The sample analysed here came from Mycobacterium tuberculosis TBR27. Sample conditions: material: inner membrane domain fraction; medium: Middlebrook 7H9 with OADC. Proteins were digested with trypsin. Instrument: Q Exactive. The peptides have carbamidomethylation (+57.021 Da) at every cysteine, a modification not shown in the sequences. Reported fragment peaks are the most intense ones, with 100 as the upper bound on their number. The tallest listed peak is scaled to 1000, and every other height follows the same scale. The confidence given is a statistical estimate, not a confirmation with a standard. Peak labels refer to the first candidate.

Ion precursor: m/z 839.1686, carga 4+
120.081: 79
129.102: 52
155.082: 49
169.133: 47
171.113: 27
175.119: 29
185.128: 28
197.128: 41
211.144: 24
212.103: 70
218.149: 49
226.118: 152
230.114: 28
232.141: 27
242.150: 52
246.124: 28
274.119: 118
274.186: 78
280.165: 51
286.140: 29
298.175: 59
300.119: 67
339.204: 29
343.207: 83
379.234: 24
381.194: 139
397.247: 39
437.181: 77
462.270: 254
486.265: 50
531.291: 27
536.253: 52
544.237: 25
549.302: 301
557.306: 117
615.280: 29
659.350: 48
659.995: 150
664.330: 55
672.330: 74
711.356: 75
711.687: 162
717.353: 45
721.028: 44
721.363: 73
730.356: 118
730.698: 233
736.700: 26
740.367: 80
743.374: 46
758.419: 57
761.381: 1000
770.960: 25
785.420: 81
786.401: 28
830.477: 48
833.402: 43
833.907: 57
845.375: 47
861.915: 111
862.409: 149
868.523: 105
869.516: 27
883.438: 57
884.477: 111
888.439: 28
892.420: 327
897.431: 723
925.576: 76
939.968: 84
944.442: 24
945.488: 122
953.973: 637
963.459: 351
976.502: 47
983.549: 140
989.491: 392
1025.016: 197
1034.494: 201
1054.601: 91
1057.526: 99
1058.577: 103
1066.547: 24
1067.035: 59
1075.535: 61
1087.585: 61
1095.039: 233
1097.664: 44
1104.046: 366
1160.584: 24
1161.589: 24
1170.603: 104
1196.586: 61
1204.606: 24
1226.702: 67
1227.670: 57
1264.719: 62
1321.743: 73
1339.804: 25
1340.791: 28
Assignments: 218.149 y2 +AK; 462.270 y4 +PF; 549.302 y5 +S; 664.330 y6 +D; 761.381 y7 +P; 381.194 y7 2+; 892.420 y8 +M; 963.459 y9 +A; 1034.494 y10 +A; 1204.606 y12 +GL; 230.114 b3 +SAA; 845.375 b9; 944.442 b10 +V; 1057.526 b11 +I; 1170.603 b12 +I; 740.367 b15 2+ +GHD; 833.402 b16 2+ +W; 861.915 b17 2+ +G; 897.431 b18 2+ +A; 953.973 b19 2+ +I; 989.491 b20 2+ +A; 659.995 b20 3+; 1025.016 b21 2+ +A; 1075.535 b22 2+ +T; 717.353 b22 3+; 1104.046 b23 2+ +G; 1160.584 b24 2+ +L; 129.102 y1-H2O; 531.291 y5-H2O; 743.374 y7-H2O; 212.103 b3-H2O; 1095.039 b23-H2O 2+; 171.113 int. IG; 185.128 int. AI; 242.150 int. GAI; 274.119 int. AAM; 300.119 int. PDS; 544.237 int. PDSPF; 615.280 int. PDSPFA; 120.081 immonium F; 833.907 b16 2+ isotope; 862.409 b17 2+ isotope
Top hit: SAAGGTERDVIIGHDWGAIAATGLAAMPDSPFAK
ID confidence: secure
Other candidates: n/a
Modified residues: none | Chemical formula: C147H229N41O47S | Calculated monoisotopic mass: 3352.6510 Da | Precursor error: -1.7 ppm | Bond coverage: 22 of 33 | Protein match: Alpha/beta hydrolase (DSJ38_15295, A0AB73YSD3) | Residues: 104-137 | Observed mass: 3352.645 Da | Order not fixed by the main ion series: S1-A3, G4-D9, G13-D15, P31-F32, A33-K34